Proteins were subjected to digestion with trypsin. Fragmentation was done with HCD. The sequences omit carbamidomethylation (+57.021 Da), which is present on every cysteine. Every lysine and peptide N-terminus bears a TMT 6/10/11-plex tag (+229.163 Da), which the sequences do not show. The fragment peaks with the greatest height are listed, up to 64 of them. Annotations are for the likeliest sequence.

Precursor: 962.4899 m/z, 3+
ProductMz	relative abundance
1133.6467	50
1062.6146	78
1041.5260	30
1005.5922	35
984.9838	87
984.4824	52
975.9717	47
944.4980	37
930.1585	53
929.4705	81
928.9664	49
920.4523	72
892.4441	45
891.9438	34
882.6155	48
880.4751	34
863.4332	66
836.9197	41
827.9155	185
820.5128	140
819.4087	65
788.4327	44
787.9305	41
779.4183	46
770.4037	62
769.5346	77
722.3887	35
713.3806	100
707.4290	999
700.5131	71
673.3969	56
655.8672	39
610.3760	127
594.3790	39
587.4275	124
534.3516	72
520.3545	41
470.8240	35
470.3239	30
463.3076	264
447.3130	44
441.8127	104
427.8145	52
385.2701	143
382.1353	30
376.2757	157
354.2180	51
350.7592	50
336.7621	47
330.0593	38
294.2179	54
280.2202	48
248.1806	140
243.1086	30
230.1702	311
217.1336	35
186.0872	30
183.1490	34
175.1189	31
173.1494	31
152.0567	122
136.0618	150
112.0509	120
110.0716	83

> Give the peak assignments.
186.0872: GQ internal, 230.1702: whole tag, 243.1086: GGQ internal, 294.2179: b1^2+, 350.7592: b2^2+, 354.2180: y4^2+, 376.2757: y1, 385.2701: b3-98^2+, 441.8127: b4-98^2+, 463.3076: y2, 470.3239: b5-98^2+, 470.8240: b5-98^2+ iso1, 534.3516: b6-98^2+, 587.4275: b1, 610.3760: y3, 655.8672: b7-98^2+, 700.5131: b2, 707.4290: y4, 713.3806: b8-98^2+, 769.5346: b3-98, 770.4037: b9-98^2+, 820.5128: y5, 827.9155: b10-98^2+, 863.4332: b11-98^2+, 882.6155: b4-98, 891.9438: b12-98^2+, 892.4441: b12-98^2+ iso1, 920.4523: b13-98^2+, 984.4824: b14-98^2+, 984.9838: b14-98^2+ iso1, 1005.5922: y7, 1062.6146: y8, 1133.6467: y9

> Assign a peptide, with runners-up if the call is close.
KLS[Phospho]LGQY[Phospho]DNDAGGQLPFSK [confident]

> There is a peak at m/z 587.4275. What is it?
The peak at m/z 587.4275 is assigned to b1, which represents the first residue (K), charge 1+.